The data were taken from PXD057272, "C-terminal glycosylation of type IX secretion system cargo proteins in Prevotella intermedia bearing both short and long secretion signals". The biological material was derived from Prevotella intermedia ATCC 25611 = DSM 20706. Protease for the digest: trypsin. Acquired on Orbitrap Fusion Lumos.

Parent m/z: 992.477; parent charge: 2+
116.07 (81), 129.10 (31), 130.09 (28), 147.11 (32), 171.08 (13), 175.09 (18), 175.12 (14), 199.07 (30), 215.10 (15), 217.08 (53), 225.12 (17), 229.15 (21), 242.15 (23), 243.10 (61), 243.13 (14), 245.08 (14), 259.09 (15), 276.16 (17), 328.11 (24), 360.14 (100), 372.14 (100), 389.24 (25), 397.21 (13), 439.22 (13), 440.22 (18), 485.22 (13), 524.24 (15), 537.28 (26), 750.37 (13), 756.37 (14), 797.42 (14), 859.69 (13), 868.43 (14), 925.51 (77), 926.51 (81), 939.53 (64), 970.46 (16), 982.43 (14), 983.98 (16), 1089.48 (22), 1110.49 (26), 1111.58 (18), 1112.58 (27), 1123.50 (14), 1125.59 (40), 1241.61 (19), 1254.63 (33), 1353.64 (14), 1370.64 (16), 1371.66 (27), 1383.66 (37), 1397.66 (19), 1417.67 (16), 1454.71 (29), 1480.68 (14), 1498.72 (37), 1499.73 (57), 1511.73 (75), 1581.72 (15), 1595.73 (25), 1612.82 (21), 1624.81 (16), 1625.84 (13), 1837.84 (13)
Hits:
1. TDE[Methyl]LGAEEGE[Methyl]PRPADIEK (fair)
2. TDE[Methyl]LGAEE[Methyl]GEPRPADIEK (speculative)
3. TDE[Methyl]LGAEEGEPRPAD[Methyl]IEK (speculative)
Same sequence; the site is what is uncertain.
Measured neutral mass: 1982.939 Da
Matched peaks (top candidate):
  147.11 y1
  276.16 y2
  389.24 y3
  925.51 y8
  1125.59 y10
  1254.63 y11
  1383.66 y12
  1454.71 y13
  1511.73 y14
  756.37 y14 2+
  1624.81 y15
  217.08 b2
  360.14 b3
  1480.68 b14
  1595.73 b15
  1837.84 b17
  129.10 y1-H2O
  130.09 y1-NH3
  199.07 b2-H2O
  242.15 internal LGA
  397.21 internal PADI
  537.28 internal PRPAD
  926.51 y8 isotope